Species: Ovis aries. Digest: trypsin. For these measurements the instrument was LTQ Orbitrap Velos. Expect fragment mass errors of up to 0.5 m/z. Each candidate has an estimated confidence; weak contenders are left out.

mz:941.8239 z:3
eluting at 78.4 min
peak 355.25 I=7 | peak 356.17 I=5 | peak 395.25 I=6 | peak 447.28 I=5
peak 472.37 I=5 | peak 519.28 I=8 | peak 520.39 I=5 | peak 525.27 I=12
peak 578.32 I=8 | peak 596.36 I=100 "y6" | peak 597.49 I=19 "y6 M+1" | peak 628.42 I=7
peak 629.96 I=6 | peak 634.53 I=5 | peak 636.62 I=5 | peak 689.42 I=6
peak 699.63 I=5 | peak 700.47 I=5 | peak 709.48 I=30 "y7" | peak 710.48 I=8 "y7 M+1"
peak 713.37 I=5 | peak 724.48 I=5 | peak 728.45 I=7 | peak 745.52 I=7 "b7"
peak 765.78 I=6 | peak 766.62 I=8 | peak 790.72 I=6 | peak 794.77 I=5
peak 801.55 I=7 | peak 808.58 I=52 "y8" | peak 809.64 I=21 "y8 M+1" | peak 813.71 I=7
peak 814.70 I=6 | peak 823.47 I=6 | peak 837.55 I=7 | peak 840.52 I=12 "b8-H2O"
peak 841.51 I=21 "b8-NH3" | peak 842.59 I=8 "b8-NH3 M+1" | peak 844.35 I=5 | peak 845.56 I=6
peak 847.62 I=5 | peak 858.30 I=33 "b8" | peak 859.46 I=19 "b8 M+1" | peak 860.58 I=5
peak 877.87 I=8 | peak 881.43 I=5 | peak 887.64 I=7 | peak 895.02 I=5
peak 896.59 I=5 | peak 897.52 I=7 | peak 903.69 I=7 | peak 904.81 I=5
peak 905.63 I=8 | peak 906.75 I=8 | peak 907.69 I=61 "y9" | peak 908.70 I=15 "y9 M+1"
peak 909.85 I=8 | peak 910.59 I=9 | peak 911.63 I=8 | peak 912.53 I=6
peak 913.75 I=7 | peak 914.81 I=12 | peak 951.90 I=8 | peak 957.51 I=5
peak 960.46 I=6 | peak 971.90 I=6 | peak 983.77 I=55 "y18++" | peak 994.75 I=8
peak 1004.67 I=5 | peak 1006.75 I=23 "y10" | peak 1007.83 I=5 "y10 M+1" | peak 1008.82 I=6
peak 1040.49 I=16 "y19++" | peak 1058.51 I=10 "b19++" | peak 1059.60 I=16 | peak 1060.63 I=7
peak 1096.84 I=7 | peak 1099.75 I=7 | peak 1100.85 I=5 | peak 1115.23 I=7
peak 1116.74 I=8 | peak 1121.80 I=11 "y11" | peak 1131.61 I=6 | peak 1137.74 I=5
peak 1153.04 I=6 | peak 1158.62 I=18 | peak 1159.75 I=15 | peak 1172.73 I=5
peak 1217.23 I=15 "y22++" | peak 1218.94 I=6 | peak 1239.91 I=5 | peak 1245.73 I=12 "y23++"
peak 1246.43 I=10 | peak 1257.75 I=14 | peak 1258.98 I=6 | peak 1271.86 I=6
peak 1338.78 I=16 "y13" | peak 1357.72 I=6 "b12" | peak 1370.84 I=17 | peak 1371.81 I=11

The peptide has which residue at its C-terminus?
R (arginine).

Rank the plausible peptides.
GYLGPEQLPDC[Propionamide]LKGC[Carbamidomethyl]DVVVIPAGVPR
Estimated confidence: probable, 85%
Lower-ranked matches: nothing close

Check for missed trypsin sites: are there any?
No cut occurred after K13, so the count is 1.

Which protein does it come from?
Malate dehydrogenase 2 (MDH2, A0AC11CHJ0), residues 79 to 104; the same sequence is also encoded elsewhere (other genes: 1).